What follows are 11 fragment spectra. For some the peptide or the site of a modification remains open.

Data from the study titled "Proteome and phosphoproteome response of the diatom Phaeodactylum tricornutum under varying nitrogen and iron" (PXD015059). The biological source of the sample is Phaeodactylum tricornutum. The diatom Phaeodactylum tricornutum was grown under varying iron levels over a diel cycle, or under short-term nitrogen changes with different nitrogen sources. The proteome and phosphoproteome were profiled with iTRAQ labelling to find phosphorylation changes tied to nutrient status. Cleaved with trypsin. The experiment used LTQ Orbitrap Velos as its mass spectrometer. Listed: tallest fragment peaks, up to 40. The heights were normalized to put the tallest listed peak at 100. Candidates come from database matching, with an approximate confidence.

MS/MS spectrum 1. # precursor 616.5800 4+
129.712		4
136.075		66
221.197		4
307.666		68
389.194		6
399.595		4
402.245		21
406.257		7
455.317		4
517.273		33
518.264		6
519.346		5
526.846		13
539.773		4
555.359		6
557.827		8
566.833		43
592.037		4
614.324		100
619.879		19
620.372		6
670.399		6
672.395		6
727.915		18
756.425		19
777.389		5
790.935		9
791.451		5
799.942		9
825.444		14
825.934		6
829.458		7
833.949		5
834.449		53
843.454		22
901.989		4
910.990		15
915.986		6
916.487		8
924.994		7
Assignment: [iTRAQ8plex]-TLTK[iTRAQ8plex]GETDGSSYPN[Deamidated]GGLR isolated at M+1
P(correct): 0.90
Modified residues: an iTRAQ 8-plex tag on the N-terminus, an iTRAQ 8-plex tag on K4 and deamidation on N14 | Molecular formula: C91[13C]14H172N28[15N]2O37 | Monoisotopic mass: 2461.2910 Da | Species: Phaeodactylum tricornutum | Residues the ladder does not order: T3-K4, G15-R18
Annotation: 402.245 [y4]; 517.273 [y5 +N[Deamidated]]; 614.324 [y6 +P]; 307.666 [y6++]; 777.389 [y7 +Y]; 389.194 [y7++]; 406.257 [b1 +[iTRAQ8plex]-T]; 519.346 [b2 +L]; 526.846 [b4++ +TK[iTRAQ8plex]]; 555.359 [b5++ +G]; 619.879 [b6++ +E]; 670.399 [b7++ +T]; 727.915 [b8++ +D]; 756.425 [b9++ +G]; 799.942 [b10++ +S]; 843.454 [b11++ +S]; 924.994 [b12++ +Y]; 790.935 [b10-H2O++]; 834.449 [b11-H2O++]; 915.986 [b12-H2O++]; 916.487 [b12-NH3++]; 136.075 [imm. Y]

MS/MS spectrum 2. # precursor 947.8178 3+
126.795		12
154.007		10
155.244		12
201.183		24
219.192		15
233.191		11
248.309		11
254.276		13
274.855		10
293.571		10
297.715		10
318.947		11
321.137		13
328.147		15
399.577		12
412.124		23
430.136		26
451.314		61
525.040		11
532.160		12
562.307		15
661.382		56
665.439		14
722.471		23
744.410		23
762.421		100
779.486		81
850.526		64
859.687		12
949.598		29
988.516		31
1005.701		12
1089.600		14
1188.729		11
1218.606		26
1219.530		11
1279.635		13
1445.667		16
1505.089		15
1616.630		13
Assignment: [iTRAQ8plex]-EGAVTPETETGSVY[Phospho]SVAGGTIK[iTRAQ8plex]
P(correct): 0.50
Other contenders: [iTRAQ8plex]-EGAVTPETETGSVYS[Phospho]VAGGTIK[iTRAQ8plex] (0.30); [iTRAQ8plex]-EGAVTPETETGS[Phospho]VYSVAGGTIK[iTRAQ8plex] (0.15)
Species: Phaeodactylum tricornutum
Annotation (top candidate): 451.314 [y1 +K[iTRAQ8plex]]; 665.439 [y3 +TI]; 722.471 [y4 +G]; 779.486 [y5 +G]; 850.526 [y6 +A]; 949.598 [y7 +V]; 1279.635 [y9 +Y[Phospho]S]; 562.307 [b3 +[iTRAQ8plex]-EGA]; 661.382 [b4 +V]; 762.421 [b5 +T]; 988.516 [b7 +PE]; 1218.606 [b9 +TE]; 744.410 [b5-H2O]; 1445.667 [b12-H2O]; 328.147 [int TPE]; 412.124 [int SVY[Phospho]-H2O]; 430.136 [int SVY[Phospho]]

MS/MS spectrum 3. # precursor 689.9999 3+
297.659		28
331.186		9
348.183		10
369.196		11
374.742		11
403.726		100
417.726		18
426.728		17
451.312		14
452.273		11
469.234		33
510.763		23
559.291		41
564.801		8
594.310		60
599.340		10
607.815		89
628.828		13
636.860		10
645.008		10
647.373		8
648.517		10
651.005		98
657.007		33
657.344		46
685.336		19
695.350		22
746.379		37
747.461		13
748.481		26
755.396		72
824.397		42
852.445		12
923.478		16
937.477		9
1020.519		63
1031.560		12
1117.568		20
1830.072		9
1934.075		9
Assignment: [iTRAQ8plex]-FFSS[Phospho]PPPVETPAHNR isolated at M+1
P(correct): 0.80
Other contenders: [iTRAQ8plex]-FFS[Phospho]SPPPVETPAHNR isolated at M+1 (0.15)
Species: Phaeodactylum tricornutum
Annotation (top candidate): 594.310 [y5]; 297.659 [y5++]; 695.350 [y6 +T]; 348.183 [y6++]; 824.397 [y7 +E]; 923.478 [y8 +V]; 1020.519 [y9 +P]; 510.763 [y9++]; 1117.568 [y10 +P]; 559.291 [y10++]; 607.815 [y11++ +P]; 452.273 [b1 +[iTRAQ8plex]-F]; 599.340 [b2 +F]; 755.396 [b4-H3PO4]; 852.445 [b5-H3PO4]; 657.007 [prec-H3PO4+++]; 657.344 [prec-H3PO4+++ 13C]

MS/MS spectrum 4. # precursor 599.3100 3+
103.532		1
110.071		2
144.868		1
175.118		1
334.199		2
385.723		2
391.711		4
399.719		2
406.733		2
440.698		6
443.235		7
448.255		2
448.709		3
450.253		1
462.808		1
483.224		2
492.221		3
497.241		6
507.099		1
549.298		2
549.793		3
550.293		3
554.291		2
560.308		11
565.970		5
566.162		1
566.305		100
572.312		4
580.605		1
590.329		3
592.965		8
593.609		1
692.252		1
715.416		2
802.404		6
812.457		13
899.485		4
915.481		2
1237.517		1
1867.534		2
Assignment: no reliable match

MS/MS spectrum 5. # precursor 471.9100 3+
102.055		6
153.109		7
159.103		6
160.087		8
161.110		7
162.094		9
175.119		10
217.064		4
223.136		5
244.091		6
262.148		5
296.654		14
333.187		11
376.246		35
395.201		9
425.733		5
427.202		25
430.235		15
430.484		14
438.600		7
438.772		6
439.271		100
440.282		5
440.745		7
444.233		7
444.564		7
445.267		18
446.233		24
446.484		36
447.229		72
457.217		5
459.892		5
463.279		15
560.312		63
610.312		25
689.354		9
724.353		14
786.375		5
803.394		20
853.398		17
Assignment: [iTRAQ8plex]-ASM[Oxidation]NEINASR isolated at M+1
P(correct): 0.99
Modified residues: an iTRAQ 8-plex tag on the N-terminus and oxidation on M3 | Molecular formula: C49[13C]7H97N18[15N]O21S | Monoisotopic mass: 1411.7032 Da | Species: Phaeodactylum tricornutum | Residues the ladder does not order: none
Annotation: 175.119 [y1 +R]; 262.148 [y2 +S]; 333.187 [y3 +A]; 447.229 [y4 +N]; 560.312 [y5 +I]; 689.354 [y6 +E]; 803.394 [y7 +N]; 376.246 [b1 +[iTRAQ8plex]-A]; 463.279 [b2 +S]; 610.312 [b3 +M[Oxidation]]; 724.353 [b4 +N]; 853.398 [b5 +E]; 786.375 [y7-NH3]; 445.267 [b2-H2O]; 244.091 [int NE]; 102.055 [imm. E]

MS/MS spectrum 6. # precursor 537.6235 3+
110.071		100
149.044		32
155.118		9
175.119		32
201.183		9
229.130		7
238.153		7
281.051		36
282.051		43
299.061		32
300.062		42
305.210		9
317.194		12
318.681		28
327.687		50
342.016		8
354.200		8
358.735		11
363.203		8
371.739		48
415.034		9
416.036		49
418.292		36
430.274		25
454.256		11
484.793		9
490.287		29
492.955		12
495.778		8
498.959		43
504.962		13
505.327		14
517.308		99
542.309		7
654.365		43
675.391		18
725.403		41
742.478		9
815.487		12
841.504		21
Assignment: [iTRAQ8plex]-ISTS[Phospho]IAHSLAAR
P(correct): 0.65
Other contenders: [iTRAQ8plex]-IST[Phospho]SIAHSLAAR (0.30)
Species: Phaeodactylum tricornutum
Annotation (top candidate): 175.119 [y1 +R]; 317.194 [y3 +AA]; 430.274 [y4 +L]; 517.308 [y5 +S]; 654.365 [y6 +H]; 327.687 [y6++]; 725.403 [y7 +A]; 363.203 [y7++]; 418.292 [b1 +[iTRAQ8plex]-I]; 505.327 [b2 +S]; 229.130 [y2-NH3]; 318.681 [y6-H2O++]; 354.200 [y7-H2O++]; 454.256 [y9-H3PO4++]; 675.391 [b4-H3PO4]; 542.309 [b8-H3PO4++]; 504.962 [prec-H3PO4+++]; 110.071 [imm. H]; 305.210 [tag ion]

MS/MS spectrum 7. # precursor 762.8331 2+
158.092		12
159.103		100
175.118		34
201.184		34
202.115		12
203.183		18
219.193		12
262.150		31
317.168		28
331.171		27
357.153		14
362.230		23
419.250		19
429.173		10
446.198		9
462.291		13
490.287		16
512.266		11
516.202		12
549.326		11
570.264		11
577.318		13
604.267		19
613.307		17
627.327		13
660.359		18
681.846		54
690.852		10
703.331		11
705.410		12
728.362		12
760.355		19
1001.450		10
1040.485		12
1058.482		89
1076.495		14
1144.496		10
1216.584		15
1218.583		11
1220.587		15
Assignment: [iTRAQ8plex]-GGASM[Oxidation]AANDS[Phospho]SR isolated at M+1
P(correct): 0.70
Other contenders: [iTRAQ8plex]-GGASM[Oxidation]AANDSS[Phospho]R isolated at M+1 (0.15)
Species: Phaeodactylum tricornutum
Annotation (top candidate): 175.118 [y1 +R]; 262.150 [y2 +S]; 362.230 [b1 +[iTRAQ8plex]-G]; 419.250 [b2 +G]; 490.287 [b3 +A]; 577.318 [b4 +S]; 158.092 [y1-NH3]; 331.171 [y3-H3PO4]; 446.198 [y4-H3PO4]; 660.359 [b5-CH4SO]; 462.291 [a3]; 549.326 [a4]

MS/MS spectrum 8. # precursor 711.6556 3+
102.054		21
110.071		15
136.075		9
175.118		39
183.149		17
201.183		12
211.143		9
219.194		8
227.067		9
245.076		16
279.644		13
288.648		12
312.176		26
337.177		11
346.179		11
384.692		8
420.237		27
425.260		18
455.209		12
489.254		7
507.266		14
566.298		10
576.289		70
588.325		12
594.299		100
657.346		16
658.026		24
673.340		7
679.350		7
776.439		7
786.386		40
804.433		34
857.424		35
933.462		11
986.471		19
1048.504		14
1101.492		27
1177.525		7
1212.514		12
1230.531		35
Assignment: [iTRAQ8plex]-DSSPIEDEAES[Phospho]YIHR isolated at M+1
P(correct): 0.99
Modified residues: an iTRAQ 8-plex tag on the N-terminus and phosphorylation on S11 | Molecular formula: C80[13C]7H135N23[15N]O36P | Monoisotopic mass: 2130.9414 Da | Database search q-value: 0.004 | Species: Phaeodactylum tricornutum | Residues the ladder does not order: P4-I5, E6-D7, E8-S11
Annotation: 175.118 [y1 +R]; 312.176 [y2 +H]; 425.260 [y3 +I]; 588.325 [y4 +Y]; 420.237 [b1 +[iTRAQ8plex]-D]; 507.266 [b2 +S]; 594.299 [b3 +S]; 804.433 [b5 +PI]; 1048.504 [b7 +ED]; 657.346 [y5-H3PO4]; 786.386 [y6-H3PO4]; 857.424 [y7-H3PO4]; 986.471 [y8-H3PO4]; 1101.492 [y9-H3PO4]; 1230.531 [y10-H3PO4]; 489.254 [b2-H2O]; 576.289 [b3-H2O]; 673.340 [b4-H2O]; 776.439 [a5]; 183.149 [int PI-CO]; 211.143 [int PI]; 227.067 [int ED-H2O]; 245.076 [int ED]; 455.209 [int PIED]; 102.054 [imm. E]; 110.071 [imm. H]; 136.075 [imm. Y]

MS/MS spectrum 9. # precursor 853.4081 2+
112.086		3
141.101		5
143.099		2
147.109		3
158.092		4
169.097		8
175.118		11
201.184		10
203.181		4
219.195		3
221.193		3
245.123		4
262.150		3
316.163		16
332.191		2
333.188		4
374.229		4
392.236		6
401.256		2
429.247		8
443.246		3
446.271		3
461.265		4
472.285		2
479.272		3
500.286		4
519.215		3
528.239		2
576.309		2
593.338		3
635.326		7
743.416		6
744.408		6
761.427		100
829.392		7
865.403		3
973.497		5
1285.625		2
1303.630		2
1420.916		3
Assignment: [iTRAQ8plex]-SSS[Phospho]SPN[Deamidated]PAFLASR
P(correct): 0.85
Modified residues: an iTRAQ 8-plex tag on the N-terminus, phosphorylation on S3 and deamidation on N6 | Molecular formula: C63[13C]7H113N19[15N]O27P | Monoisotopic mass: 1704.8027 Da | Species: Phaeodactylum tricornutum | Residues the ladder does not order: S1-S2, S3-S4, P5-N6, P7-A8
Annotation: 175.118 [y1 +R]; 262.150 [y2 +S]; 333.188 [y3 +A]; 446.271 [y4 +L]; 593.338 [y5 +F]; 761.427 [y7 +PA]; 973.497 [y9 +PN[Deamidated]]; 479.272 [b2 +[iTRAQ8plex]-SS]; 158.092 [y1-NH3]; 245.123 [y2-NH3]; 316.163 [y3-NH3]; 429.247 [y4-NH3]; 576.309 [y5-NH3]; 743.416 [y7-H2O]; 744.408 [y7-NH3]; 461.265 [b2-H2O]; 635.326 [b4-H3PO4]; 141.101 [int PA-CO]; 169.097 [int PA]; 500.286 [int PAFLA]; 528.239 [int PN[Deamidated]PAF]; 112.086 [imm. R-NH3]

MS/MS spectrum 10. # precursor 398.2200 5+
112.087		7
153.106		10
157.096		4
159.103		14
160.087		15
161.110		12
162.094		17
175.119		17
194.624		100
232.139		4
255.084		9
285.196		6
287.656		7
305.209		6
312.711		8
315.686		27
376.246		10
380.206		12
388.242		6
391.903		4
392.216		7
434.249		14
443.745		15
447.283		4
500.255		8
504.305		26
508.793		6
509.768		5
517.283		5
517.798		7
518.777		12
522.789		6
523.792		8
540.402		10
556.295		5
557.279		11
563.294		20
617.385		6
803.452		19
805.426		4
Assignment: [iTRAQ8plex]-AAGASPNDLASGVSPRGR
P(correct): 0.55
Annotation: 175.119 [y1 +R]; 232.139 [y2 +G]; 388.242 [y3 +R]; 194.624 [y3++]; 443.745 [y9++]; 376.246 [b1 +[iTRAQ8plex]-A]; 447.283 [b2 +A]; 504.305 [b3 +G]; 112.087 [imm. R-NH3]; 305.209 [tag ion]

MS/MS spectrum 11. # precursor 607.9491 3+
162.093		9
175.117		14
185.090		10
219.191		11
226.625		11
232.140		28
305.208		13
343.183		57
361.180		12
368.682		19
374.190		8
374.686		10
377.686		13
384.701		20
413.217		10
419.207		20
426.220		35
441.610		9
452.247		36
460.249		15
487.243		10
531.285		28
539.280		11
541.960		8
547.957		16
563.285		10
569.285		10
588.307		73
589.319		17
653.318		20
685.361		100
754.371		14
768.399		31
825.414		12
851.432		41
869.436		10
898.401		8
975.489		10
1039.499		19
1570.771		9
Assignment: [iTRAQ8plex]-M[Oxidation]SNTT[Phospho]TTPGAVQ[Deamidated]GR
P(correct): 0.85
Modified residues: an iTRAQ 8-plex tag on the N-terminus, oxidation on M1, phosphorylation on T5 and deamidation on Q12 | Molecular formula: C63[13C]7H121N21[15N]O30PS | Monoisotopic mass: 1820.8282 Da | Species: Phaeodactylum tricornutum | Residues the ladder does not order: T5-T7
Annotation: 175.117 [y1 +R]; 232.140 [y2 +G]; 361.180 [y3 +Q[Deamidated]]; 460.249 [y4 +V]; 531.285 [y5 +A]; 588.307 [y6 +G]; 685.361 [y7 +P]; 343.183 [y7++]; 452.247 [b1 +[iTRAQ8plex]-M[Oxidation]]; 539.280 [b2 +S]; 653.318 [b3 +N]; 754.371 [b4 +T]; 768.399 [y8-H2O]; 384.701 [y8-H2O++]; 869.436 [y9-H2O]; 589.319 [b3-CH4SO]; 1039.499 [b7-H3PO4]